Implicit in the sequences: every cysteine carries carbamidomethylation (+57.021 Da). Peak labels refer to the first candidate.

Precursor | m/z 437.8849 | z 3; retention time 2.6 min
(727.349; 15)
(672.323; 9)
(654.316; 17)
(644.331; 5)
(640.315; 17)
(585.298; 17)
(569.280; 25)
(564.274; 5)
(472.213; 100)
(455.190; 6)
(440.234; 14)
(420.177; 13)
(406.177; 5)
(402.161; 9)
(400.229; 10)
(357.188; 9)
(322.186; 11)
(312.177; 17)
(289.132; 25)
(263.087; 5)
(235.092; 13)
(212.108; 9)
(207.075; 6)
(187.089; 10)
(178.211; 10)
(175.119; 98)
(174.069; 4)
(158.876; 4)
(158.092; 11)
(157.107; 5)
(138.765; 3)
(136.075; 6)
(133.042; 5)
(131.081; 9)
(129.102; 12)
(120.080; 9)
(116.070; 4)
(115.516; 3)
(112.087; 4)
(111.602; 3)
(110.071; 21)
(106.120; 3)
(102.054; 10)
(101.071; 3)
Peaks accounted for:
101.071 Imm-Q
102.054 Imm-E
110.071 Imm-H
112.087 Imm-R-NH3
157.107 y1-H2O
158.092 y1-NH3
175.119 y1
212.108 y3-NH3 2+
312.177 y2
357.188 b3
440.234 y3
455.190 b4-NH3
472.213 b4
569.280 y4
585.298 b5
640.315 y5
644.331 a6
654.316 b6-H2O
672.323 b6
727.349 y6
Proposed sequence: RAEDLSAEQHR
Match confidence: 99%
Molecular formula: C52H86N20O20
Cleavages seen: 8 of 10
Neutral mass: 1310.633 Da
Order not shown by the fragments: R1-E3

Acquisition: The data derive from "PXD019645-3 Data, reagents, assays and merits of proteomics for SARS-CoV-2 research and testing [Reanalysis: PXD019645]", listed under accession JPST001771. Sample conditions: material: cells. Proteins were cut into peptides with trypsin. The mass spectrometer used for acquisition was Orbitrap Fusion Lumos.